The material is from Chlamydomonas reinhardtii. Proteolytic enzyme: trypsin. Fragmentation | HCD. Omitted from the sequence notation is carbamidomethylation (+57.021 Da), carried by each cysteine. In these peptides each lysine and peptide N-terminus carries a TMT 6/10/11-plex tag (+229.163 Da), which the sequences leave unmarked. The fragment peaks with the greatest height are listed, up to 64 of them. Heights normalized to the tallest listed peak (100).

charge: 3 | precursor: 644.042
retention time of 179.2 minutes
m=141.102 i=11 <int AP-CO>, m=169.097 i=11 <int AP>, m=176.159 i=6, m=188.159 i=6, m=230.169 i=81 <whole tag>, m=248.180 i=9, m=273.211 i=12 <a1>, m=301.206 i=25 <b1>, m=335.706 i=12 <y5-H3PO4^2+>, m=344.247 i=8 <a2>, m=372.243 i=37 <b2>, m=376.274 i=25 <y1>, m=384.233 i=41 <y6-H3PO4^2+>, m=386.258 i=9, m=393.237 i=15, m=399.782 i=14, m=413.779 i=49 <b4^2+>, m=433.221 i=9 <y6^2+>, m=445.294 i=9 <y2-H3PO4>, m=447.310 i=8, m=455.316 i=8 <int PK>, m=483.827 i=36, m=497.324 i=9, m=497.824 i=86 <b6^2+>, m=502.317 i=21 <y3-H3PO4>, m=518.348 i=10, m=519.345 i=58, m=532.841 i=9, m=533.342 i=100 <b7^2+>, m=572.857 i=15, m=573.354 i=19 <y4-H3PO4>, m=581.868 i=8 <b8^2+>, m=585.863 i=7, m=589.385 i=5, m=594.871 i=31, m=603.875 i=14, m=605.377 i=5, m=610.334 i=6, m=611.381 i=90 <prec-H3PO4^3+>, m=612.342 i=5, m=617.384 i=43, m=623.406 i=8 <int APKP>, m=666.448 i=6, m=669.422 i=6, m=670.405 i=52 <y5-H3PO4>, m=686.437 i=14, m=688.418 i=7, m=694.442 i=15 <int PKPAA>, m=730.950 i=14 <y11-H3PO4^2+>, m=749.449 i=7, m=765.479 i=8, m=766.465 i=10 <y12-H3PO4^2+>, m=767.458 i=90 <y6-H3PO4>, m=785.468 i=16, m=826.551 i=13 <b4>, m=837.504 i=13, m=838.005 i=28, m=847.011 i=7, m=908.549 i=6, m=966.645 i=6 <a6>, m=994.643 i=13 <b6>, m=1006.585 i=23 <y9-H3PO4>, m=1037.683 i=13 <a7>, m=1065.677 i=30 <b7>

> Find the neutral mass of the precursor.
1929.104 Da, found by subtracting 1.00728 from the m/z and multiplying the difference by 3.

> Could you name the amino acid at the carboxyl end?
It is lysine (K).

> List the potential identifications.
AAPKPAAPPAGS(ph)K
Match confidence: 99%

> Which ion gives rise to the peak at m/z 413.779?
m/z 413.779: b4^2+, the first 4 residues (AAPK), charge 2+.

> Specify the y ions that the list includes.
y1 and y6.

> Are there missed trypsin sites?
It has none.

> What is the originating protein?
Central pair complex 1 (CPC1, Q6J4H1), residues 737 to 749.